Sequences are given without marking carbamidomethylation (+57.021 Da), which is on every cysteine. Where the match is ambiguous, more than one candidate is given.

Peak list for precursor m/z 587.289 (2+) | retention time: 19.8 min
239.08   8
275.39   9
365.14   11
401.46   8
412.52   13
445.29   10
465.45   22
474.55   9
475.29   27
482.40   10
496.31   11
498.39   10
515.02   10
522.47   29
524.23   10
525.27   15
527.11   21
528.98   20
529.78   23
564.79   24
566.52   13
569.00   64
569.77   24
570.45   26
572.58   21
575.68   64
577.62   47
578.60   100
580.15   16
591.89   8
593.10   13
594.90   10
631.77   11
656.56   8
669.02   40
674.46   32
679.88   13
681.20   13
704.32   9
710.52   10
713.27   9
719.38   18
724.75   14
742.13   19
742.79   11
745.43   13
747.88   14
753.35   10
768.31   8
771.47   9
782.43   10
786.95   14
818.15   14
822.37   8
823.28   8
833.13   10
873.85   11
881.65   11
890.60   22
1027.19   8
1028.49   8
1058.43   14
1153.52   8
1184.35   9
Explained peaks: 275.39 = y2, 475.29 = y4, 674.46 = y6, 890.60 = y8, 656.56 = y6-H2O, 771.47 = y7-H2O, 782.43 = b8-H2O, 578.60 = prec-H2O^2
Sequence: GPETDQATVQK [98%]
Mods: none | Explained intensity: 19% | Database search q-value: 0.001 | Termini: one end was not made by the enzyme

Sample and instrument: The sample was prepared from Arabidopsis thaliana. The sample: material: recombinant phototropin2 protein; genotype: wild type Phot2. Digestion: trypsin. Spectra from LTQ Orbitrap, fragmentation method CID. MS2 resolution: low (0.5 m/z tolerance).